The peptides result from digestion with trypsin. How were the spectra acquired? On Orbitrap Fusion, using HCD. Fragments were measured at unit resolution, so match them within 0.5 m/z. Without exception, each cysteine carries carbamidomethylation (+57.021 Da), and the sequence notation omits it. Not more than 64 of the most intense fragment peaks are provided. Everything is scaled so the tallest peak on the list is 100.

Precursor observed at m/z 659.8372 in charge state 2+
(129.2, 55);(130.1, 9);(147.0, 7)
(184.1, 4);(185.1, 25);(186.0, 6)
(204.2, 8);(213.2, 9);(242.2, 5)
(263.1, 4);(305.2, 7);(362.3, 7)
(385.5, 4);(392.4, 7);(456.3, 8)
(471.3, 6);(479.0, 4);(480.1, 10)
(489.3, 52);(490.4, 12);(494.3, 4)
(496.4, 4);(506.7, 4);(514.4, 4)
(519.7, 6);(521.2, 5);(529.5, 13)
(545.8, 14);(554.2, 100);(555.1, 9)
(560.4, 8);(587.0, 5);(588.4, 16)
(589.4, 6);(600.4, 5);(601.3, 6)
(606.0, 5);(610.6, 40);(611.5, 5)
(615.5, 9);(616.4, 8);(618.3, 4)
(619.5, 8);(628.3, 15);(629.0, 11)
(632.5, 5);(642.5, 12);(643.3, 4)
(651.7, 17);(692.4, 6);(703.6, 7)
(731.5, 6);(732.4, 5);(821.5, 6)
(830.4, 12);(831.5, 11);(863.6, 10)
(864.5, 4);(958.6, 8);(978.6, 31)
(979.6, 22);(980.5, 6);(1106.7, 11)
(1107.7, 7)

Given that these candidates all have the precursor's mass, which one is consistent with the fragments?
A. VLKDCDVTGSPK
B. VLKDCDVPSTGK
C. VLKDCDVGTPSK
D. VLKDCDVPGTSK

B
In terms of matched b and y ions, the counts are 16 for A, 18 for B, 16 for C and 16 for D.

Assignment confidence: confident, 99%
Peak labels: 129.2 (y1-H2O), 147.0 (y1), 185.1 (a2), 204.2 (y2), 213.2 (b2), 305.2 (y3), 392.4 (y4), 456.3 (b4), 471.3 (y5-H2O), 489.3 (y5), 490.4 (y5+i), 554.2 (y10²⁺), 588.4 (y6), 589.4 (y6+i), 610.6 (y11²⁺), 731.5 (b6), 830.4 (b7), 863.6 (y8), 864.5 (y8+i), 978.6 (y9), 979.6 (y9+i), 1106.7 (y10), 1107.7 (y10+i)